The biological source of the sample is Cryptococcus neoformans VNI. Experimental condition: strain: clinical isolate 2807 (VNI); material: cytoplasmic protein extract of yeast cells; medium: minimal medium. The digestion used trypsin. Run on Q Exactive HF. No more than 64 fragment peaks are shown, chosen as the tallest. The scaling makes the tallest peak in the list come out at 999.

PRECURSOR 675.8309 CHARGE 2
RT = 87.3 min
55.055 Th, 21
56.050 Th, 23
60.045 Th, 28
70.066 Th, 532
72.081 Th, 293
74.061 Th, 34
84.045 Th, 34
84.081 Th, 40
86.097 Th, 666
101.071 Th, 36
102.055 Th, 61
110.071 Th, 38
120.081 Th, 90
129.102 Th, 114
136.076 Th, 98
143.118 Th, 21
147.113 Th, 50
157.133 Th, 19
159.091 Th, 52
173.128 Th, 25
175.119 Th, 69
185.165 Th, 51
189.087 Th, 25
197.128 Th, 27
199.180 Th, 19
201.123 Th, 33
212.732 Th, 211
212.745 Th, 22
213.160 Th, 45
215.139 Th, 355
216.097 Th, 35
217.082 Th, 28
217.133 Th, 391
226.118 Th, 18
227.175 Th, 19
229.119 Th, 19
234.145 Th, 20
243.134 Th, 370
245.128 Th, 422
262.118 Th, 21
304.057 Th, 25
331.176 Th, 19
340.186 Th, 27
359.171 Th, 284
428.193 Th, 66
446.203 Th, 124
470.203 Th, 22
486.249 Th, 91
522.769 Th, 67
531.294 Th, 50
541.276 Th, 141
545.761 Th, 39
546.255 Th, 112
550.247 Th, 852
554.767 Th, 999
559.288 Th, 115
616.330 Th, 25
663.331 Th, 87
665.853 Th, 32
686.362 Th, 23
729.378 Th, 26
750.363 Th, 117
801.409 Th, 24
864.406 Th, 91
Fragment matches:
60.045: S immonium
70.066: P immonium
84.045: E-H2O immonium
86.097: L/I immonium
102.055: E immonium
120.081: F immonium
173.128: int. SI-CO
175.119: y1
201.123: int. SI
215.139: a2
217.133: int. PF-CO
243.134: b2
245.128: int. PF
262.118: int. FN
340.186: b3
359.171: int. PFN
446.203: int. PFNS
486.249: y4-CH4SO
522.769: y9-CH4SO^2+
545.761: y9-H2O^2+
546.255: y9-NH3^2+
550.247: y4
554.767: y9^2+
559.288: int. PFNSI
663.331: y5
686.362: y6-CH4SO
750.363: y6
801.409: b7
864.406: y7
Peptide candidates:
1. LEPFNSIPM[Oxidation]MR 55%
2. LEPFNSIPMM[Oxidation]R 45%
Positional isomers that this scan does not fully resolve.
Protein match: Argonaute (CNAG_04609, J9VW13); Organism: Cryptococcus neoformans; Observed mass: 1349.647 Da